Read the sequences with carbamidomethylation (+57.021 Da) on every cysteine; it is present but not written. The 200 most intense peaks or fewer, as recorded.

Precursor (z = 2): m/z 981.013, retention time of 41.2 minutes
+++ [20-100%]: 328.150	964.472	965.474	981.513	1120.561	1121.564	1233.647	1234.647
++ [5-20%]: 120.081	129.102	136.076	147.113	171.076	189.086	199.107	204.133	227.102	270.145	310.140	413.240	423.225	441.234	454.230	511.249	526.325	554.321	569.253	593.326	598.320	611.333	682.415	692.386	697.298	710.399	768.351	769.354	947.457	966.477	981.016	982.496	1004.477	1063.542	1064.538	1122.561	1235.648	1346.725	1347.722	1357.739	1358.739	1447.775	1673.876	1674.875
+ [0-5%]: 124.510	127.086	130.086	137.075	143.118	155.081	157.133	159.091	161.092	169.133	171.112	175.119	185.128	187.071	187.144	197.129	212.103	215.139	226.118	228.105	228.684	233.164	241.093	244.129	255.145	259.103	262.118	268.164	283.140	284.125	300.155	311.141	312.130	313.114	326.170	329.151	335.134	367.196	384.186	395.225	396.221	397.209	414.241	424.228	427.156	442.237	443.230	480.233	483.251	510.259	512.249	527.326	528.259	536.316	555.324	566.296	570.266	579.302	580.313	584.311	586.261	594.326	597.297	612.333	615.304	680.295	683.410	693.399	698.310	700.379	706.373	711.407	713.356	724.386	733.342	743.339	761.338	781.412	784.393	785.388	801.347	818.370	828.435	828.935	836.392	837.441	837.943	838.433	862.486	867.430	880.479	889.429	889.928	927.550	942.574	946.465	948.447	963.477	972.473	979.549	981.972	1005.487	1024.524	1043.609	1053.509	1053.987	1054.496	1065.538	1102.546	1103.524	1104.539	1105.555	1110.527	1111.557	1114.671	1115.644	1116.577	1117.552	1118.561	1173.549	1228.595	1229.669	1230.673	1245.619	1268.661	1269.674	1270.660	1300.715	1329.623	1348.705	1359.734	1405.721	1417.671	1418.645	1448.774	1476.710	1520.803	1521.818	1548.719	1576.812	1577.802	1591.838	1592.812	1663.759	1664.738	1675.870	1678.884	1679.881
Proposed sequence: STVPETILGVPVAQDSYGK
Est. probability: 99%
PTMs: none
Chemical formula: C87H141N21O30
Cleavages seen: 16 of 18
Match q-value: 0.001
Marked peaks:
| m/z | ion |
|---|---|
| 964.472 | y9 |
| 1120.561 | y11 |
| 965.474 | y9 isotope |
| 1233.647 | y12 |
| 1121.564 | y11 isotope |
| 328.150 | internal PET |
| 1234.647 | y12 isotope |
| 227.102 | internal PE |
| 310.140 | internal PET-H2O |
| 768.351 | y7 |
| 441.234 | internal PETI |
| 1063.542 | y10 |
| 966.477 | y9 2nd isotope |
| 554.321 | internal PETIL |
| 270.145 | b3-H2O |
| 1673.876 | y16 |
| 136.076 | imm Y |
| 1122.561 | y11 2nd isotope |
| 1346.725 | y13 |
| 1674.875 | y16 isotope |
| 569.253 | y5 |
| 511.249 | internal PVAQD |
| 454.230 | y4 |
| 199.107 | internal PE-CO |
| 1447.775 | y14 |
| 129.102 | y1-H2O |
| 147.113 | y1 |
| 1235.648 | y12 2nd isotope |
| 171.076 | b2-H2O |
| 189.086 | b2 |
| 1064.538 | y10 isotope |
| 981.016 | parent 2+ |
| 1347.722 | y13 isotope |
| 204.133 | y2 |
| 947.457 | y9-NH3 |
| 769.354 | y7 isotope |
| 946.465 | y9-H2O |
| 1448.774 | y14 isotope |
| 837.441 | y16 2+ |
| 329.151 | internal PET isotope |
| 197.129 | internal VP |
| 442.237 | internal PETI isotope |
| 1675.870 | y16 2nd isotope |
| 396.221 | internal PVAQ |
| 367.196 | y3 |
| 828.435 | y16-H2O 2+ |
| 867.430 | y8 |
| 215.139 | internal TI |
| 187.144 | internal TI-CO |
| 169.133 | internal VP-CO |
| 880.479 | b9-H2O |
| 837.943 | y16 2+ isotope |
| 555.324 | internal PETIL isotope |
| 171.112 | internal LG |
| 828.935 | y16-H2O 2+ isotope |
| 615.304 | b6 |
| 130.086 | y1-NH3 |
| 1576.812 | y15 |
| 311.141 | internal PET-H2O isotope |
| 680.295 | y6-NH3 |
| 326.170 | internal VPE |
| 1577.802 | y15 isotope |
| 268.164 | internal PVA |
| 228.105 | internal PE isotope |
| 1102.546 | y11-H2O |
| 724.386 | y14 2+ |
| 512.249 | internal PVAQD isotope |
| 161.092 | a2 |
| 1103.524 | y11-NH3 |
| 1065.538 | y10 2nd isotope |
| 143.118 | internal LG-CO |

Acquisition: Proteins were cut into peptides with trypsin. How were the spectra acquired? On Q Exactive HF, using HCD.